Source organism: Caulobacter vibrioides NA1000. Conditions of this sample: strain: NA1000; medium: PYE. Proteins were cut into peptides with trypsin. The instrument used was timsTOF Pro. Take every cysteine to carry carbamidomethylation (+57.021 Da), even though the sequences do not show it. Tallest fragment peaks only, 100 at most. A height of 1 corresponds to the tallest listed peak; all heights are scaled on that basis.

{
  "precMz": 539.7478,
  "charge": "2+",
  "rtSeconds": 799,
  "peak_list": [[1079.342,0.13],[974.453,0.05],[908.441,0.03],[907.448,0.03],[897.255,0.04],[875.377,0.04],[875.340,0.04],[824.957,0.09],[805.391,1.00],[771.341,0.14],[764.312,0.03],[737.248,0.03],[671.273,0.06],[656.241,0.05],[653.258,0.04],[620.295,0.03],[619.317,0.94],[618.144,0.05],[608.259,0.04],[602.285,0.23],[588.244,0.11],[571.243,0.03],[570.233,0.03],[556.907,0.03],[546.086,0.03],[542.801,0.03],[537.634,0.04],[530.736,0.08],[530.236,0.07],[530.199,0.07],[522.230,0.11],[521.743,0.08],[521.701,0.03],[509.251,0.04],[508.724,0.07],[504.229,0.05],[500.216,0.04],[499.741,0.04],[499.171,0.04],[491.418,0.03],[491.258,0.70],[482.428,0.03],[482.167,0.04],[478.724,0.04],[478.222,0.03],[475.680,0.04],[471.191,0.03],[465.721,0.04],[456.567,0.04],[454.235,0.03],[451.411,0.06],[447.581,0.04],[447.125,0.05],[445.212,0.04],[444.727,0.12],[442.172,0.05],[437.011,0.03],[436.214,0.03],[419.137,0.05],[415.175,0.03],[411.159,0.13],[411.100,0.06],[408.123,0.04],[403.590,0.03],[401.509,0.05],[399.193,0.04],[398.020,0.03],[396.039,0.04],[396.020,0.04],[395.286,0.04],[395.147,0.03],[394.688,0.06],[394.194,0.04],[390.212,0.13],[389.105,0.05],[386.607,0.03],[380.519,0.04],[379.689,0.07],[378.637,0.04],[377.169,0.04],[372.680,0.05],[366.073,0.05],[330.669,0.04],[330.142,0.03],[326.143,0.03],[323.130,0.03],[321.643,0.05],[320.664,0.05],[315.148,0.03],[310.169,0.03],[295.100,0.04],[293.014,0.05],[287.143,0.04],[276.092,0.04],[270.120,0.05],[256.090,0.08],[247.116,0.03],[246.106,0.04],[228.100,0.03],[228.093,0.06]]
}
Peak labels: 246.106 a3 | 256.090 b3-H2O | 315.148 int(WQ) | 390.212 y3 | 394.194 y6-H2O++ | 394.688 y6-NH3++ | 442.172 b4-H2O | 444.727 y7-H2O++ | 445.212 y7-NH3++ | 491.258 y4 | 570.233 b5-H2O | 588.244 b5 | 602.285 y5-NH3 | 619.317 y5 | 671.273 b6-H2O | 805.391 y6
Peptide call: DGTWQTQSR (99%)
Mods: none
Calculated monoisotopic mass: 1077.4839 Da
Matched intensity: 49%
Bonds covered: 4 of 8
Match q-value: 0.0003
Source protein: GDP-mannose pyrophosphatase (CCNA_03645, A0A0H3CFI3)
Position in protein: 33-41
Observed mass: 1077.481 Da